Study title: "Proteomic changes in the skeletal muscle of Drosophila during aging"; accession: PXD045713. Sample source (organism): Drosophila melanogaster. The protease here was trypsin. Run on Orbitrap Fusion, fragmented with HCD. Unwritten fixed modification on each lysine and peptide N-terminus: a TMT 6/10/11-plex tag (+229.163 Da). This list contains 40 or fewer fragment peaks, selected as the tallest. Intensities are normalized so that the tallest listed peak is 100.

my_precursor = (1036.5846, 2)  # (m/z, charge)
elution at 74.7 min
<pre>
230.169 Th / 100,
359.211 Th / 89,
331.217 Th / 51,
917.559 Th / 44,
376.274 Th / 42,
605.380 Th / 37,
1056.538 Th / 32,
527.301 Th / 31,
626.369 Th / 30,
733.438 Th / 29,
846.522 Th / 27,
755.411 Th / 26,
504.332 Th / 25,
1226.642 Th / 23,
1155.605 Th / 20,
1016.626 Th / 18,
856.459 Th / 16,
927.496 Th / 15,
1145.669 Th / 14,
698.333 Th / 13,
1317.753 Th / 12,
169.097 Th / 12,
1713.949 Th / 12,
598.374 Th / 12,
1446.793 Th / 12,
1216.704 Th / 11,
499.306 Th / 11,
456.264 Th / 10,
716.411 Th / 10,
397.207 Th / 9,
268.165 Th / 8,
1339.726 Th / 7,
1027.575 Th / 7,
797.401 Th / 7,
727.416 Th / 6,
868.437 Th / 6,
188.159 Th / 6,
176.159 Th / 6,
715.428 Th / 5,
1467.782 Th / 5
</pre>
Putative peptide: EPAVETAEVALQTQK, 99%
Theoretical neutral mass: 2071.1567 Da
Mass error: -1.0 ppm
Share of listed intensity explained: 96%
Bond coverage: 14 of 14
Protein match: Muscle-specific protein 300 kDa (Msp300, M9MRD1)
Position in protein: 8652-8666
Measured neutral mass: 2071.155 Da
Stretches of unproven order: none
Explained peaks: 169.097 is int. PA; 230.169 is whole tag; 268.165 is int. PAV; 331.217 is a1; 359.211 is b1; 376.274 is y1; 397.207 is int. PAVE; 456.264 is b2; 499.306 is a3; 504.332 is y2; 527.301 is b3; 598.374 is a4; 605.380 is y3; 626.369 is b4; 715.428 is y4-18; 716.411 is y4-17; 727.416 is a5; 733.438 is y4; 755.411 is b5; 846.522 is y5; 856.459 is b6; 917.559 is y6; 927.496 is b7; 1016.626 is y7; 1027.575 is prec-18(2+); 1056.538 is b8; 1145.669 is y8; 1155.605 is b9; 1216.704 is y9; 1226.642 is b10; 1317.753 is y10; 1339.726 is b11; 1446.793 is y11; 1467.782 is b12; 1713.949 is y14